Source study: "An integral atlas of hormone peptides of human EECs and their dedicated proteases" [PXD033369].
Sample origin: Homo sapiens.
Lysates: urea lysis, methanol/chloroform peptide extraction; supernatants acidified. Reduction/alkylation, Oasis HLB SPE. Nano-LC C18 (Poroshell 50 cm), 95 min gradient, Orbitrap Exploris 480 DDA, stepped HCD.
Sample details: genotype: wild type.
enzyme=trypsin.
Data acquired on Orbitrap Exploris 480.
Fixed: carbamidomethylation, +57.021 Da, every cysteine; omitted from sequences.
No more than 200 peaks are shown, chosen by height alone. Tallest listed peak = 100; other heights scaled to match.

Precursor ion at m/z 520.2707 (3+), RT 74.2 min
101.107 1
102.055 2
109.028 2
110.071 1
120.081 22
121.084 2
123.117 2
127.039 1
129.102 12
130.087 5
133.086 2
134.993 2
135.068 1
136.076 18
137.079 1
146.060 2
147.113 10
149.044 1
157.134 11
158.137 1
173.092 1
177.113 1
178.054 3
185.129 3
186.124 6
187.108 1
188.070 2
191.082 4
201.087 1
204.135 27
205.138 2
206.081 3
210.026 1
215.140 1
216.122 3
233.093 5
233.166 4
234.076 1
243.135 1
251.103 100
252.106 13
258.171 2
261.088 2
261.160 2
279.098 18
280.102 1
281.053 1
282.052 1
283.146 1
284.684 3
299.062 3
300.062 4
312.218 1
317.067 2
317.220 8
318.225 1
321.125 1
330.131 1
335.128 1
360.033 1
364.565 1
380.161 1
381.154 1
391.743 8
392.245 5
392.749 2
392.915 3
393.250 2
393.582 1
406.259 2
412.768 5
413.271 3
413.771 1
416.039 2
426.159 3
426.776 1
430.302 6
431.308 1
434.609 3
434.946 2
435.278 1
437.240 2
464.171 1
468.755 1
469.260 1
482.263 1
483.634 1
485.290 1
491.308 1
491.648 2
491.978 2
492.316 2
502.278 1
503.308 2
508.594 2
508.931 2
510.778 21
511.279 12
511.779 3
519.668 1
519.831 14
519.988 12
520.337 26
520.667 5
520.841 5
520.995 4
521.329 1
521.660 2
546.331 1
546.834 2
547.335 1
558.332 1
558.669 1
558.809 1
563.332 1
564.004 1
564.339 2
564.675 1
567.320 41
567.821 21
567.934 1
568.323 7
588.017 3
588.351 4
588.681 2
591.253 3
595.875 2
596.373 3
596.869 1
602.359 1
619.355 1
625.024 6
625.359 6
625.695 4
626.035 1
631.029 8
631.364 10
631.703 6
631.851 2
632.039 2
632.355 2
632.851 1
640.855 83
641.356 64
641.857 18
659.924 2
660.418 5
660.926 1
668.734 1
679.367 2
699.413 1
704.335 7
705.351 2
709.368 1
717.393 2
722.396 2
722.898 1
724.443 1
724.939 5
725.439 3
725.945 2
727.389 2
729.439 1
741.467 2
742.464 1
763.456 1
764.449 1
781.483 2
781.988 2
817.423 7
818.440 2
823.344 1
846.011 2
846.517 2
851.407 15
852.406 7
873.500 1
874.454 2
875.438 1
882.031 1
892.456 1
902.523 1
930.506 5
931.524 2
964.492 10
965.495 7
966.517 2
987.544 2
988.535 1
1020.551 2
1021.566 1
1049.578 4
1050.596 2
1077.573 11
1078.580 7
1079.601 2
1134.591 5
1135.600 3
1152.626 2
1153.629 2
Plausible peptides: {"DYFLFRDGDILGK": "high"}
PTMs: none | Elemental formula: C73H107N17O21 | Calculated monoisotopic mass: 1557.7827 Da | Precursor error: +4.8 ppm | Intensity explained: 55% | Backbone bonds with an ion: 8 of 12 | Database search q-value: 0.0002 | From protein: 10 kDa heat shock protein, mitochondrial (HSPE1, P61604) | Species: Homo sapiens | Residues whose order the peaks leave open: D1-Y2, R6-D9
Marked peaks: {"251.103": "a2", "640.855": "y11++", "641.356": "y11++ iso1", "567.320": "y10++", "204.135": "y2", "120.081": "imm. F", "567.821": "y10++ iso1", "510.778": "y9++", "136.076": "imm. Y", "279.098": "b2", "641.857": "y11++ iso2", "252.106": "a2 iso1", "511.279": "y9++ iso1", "129.102": "y1-H2O", "147.113": "y1", "317.220": "y3", "568.323": "y10++ iso2", "186.124": "y2-H2O", "430.302": "y4", "130.087": "y1-NH3", "233.166": "int(FL-CO)", "511.779": "y9++ iso2", "437.240": "y8++", "1020.551": "y9", "205.138": "y2 iso1", "261.088": "b2-H2O", "632.355": "y11-H2O++ iso1", "631.851": "y11-H2O++", "121.084": "imm. F iso1", "261.160": "int(FL)", "280.102": "b2 iso1", "431.308": "y4 iso1", "318.225": "y3 iso1", "187.108": "y2-NH3", "137.079": "imm. Y iso1", "101.107": "imm. K", "632.851": "y11-H2O++ iso2", "558.809": "y10-NH3++"}